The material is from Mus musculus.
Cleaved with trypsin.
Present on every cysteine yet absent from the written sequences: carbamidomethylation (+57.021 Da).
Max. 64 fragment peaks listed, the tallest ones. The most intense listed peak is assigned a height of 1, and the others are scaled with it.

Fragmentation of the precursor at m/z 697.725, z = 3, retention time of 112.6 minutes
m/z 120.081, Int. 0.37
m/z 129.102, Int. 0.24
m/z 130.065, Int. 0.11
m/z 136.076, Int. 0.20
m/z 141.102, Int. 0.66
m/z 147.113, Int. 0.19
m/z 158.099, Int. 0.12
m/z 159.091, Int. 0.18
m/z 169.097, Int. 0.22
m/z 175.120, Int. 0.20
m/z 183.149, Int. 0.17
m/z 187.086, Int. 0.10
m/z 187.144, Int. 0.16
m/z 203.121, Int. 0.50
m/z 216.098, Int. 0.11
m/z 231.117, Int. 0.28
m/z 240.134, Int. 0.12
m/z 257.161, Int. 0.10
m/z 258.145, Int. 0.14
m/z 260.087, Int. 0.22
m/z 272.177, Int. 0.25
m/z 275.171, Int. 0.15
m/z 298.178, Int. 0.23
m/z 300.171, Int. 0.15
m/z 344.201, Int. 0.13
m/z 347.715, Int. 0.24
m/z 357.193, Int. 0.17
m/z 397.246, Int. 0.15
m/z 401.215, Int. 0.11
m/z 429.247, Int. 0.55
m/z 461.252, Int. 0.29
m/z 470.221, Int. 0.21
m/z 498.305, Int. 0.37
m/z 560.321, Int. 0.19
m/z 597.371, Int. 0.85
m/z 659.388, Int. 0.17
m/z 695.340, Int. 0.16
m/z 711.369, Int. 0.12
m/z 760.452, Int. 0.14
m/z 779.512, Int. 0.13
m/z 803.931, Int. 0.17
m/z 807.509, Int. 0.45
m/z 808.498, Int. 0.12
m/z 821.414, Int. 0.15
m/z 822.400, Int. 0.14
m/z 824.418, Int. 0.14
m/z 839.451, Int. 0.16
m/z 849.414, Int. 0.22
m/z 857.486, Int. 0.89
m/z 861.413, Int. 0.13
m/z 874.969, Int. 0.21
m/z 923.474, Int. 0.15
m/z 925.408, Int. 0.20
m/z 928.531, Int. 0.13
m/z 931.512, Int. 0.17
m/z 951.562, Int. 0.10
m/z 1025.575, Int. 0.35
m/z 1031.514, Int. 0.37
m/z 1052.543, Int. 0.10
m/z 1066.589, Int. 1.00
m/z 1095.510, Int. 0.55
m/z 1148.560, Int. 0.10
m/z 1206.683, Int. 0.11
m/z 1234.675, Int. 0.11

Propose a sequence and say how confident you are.
LRLDVPISGDPAPTVVWQK
Confidence in the match: 99%

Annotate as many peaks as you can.
y1-H2O (129.102); int PA-CO (141.102); y1 (147.113); imm. W (159.091); int PA (169.097); y2-H2O (257.161); y2-NH3 (258.145); int SGD (260.087); y2 (275.171); int PIS (298.178); b6++ (347.715); int VPIS (397.246); y7++ (429.247); y3 (461.252); int PISGD (470.221); b4 (498.305); y4 (560.321); b5 (597.371); y5 (659.388); a7 (779.512); b7 (807.509); y7 (857.486); y8 (928.531); b9 (951.562); y9 (1025.575); b10 (1066.589); a12 (1206.683); b12 (1234.675)

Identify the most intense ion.
The ion at m/z 1066.589 is b10, corresponding to the first 10 residues (LRLDVPISGD), charge 1+.

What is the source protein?
Myosin-binding protein C, cardiac-type (Mybpc3, O70468), residues 663 to 681.